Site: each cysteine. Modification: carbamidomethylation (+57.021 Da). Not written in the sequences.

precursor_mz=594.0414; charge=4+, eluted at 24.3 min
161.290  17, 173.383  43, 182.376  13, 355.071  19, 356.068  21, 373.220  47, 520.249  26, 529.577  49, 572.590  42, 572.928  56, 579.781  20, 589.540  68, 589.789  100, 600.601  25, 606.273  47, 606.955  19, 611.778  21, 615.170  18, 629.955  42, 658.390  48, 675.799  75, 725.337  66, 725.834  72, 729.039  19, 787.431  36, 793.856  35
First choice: TAYRVERDDDEVHETAIPTR, very likely, 90%
Explained intensity: 75%
Bond coverage: 7 of 19
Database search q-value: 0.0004
Protein match: Peptidase family S51 (FEAC_03660, A0A0D8FXJ7)
Position in protein: 203-222
Species: Ferrimicrobium acidiphilum
Interpreted peaks:
373.220,y(3)
658.390,y(6)
787.431,y(7)
675.799,b(11)(2+)
725.337,b(12)(2+)
793.856,b(13)(2+)
529.577,b(13)(3+)
572.590,b(14)(3+)
606.273,b(15)(3+)
629.955,b(16)(3+)
589.540,parent-18(4+)
589.789,parent-17(4+)
572.928,b(14)(3+) 13C
725.834,b(12)(2+) 13C

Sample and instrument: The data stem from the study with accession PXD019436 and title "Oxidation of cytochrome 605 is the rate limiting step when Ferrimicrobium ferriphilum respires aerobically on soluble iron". Sample organism: Ferrimicrobium acidiphilum DSM 19497. The sample: strain: DSM 19497; material: cells. Digestion enzyme: trypsin. Spectra were recorded on Orbitrap Fusion using HCD fragmentation.